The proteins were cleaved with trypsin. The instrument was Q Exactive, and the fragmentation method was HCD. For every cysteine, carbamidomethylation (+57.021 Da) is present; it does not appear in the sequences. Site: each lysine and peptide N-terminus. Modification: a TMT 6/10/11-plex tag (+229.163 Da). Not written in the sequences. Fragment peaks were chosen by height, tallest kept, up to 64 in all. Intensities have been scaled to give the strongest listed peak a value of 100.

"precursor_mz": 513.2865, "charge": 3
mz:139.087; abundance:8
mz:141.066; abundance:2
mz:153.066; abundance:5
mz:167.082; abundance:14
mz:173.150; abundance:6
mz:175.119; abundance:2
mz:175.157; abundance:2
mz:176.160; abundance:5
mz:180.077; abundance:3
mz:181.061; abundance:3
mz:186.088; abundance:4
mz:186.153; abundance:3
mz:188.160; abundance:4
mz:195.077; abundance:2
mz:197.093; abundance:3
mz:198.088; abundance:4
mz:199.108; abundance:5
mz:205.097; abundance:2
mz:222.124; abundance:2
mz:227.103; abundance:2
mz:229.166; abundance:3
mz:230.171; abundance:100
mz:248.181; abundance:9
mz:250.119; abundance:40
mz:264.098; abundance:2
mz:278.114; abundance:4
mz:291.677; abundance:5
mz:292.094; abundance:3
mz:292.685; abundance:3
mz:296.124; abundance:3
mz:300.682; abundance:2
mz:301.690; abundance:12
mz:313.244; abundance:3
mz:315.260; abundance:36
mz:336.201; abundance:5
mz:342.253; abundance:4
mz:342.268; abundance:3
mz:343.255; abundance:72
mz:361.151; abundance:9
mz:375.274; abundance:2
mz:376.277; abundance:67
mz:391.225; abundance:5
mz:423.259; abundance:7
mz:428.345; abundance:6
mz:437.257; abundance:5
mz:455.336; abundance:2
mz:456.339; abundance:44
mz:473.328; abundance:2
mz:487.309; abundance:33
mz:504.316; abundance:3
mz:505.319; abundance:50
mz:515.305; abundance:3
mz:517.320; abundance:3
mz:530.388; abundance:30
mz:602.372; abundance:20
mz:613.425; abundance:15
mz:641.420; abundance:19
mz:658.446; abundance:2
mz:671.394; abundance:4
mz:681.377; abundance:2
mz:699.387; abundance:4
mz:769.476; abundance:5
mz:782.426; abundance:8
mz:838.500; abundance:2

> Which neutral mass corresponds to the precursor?
Applying (m/z − 1.00728) × 3 yields 1536.838 Da.

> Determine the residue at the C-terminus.
Lysine, K.

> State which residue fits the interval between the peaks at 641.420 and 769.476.
They sit 128.056 apart, and that matches glutamine (Q) (residue mass 128.059).

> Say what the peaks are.
376.277: y1
505.319: y2
602.372: y3
301.690: y3^2
343.255: b1
456.339: b2
641.420: b4
769.476: b5
487.309: y2-H2O
292.685: y3-H2O^2
671.394: y4-H3PO4
336.201: y4-H3PO4^2
838.500: b6-H3PO4
315.260: a1
428.345: a2
613.425: a4
186.088: int GQ
199.108: int PE-CO
227.103: int PE
230.171: tag ion

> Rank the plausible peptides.
ILGQQS(+79.97)PEK (prob. 99%)

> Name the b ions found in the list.
b1, b2, b4 and b5.

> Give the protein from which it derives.
AT-rich interactive domain-containing protein 4A (Arid4a, F8VPQ2), residues 862 to 870.

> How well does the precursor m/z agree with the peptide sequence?
The computed m/z is 513.2846; the error is therefore +3.8 ppm.

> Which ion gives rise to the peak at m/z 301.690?
Identity of m/z 301.690: y3^2 - the last 3 residues (PEK), charge 2+.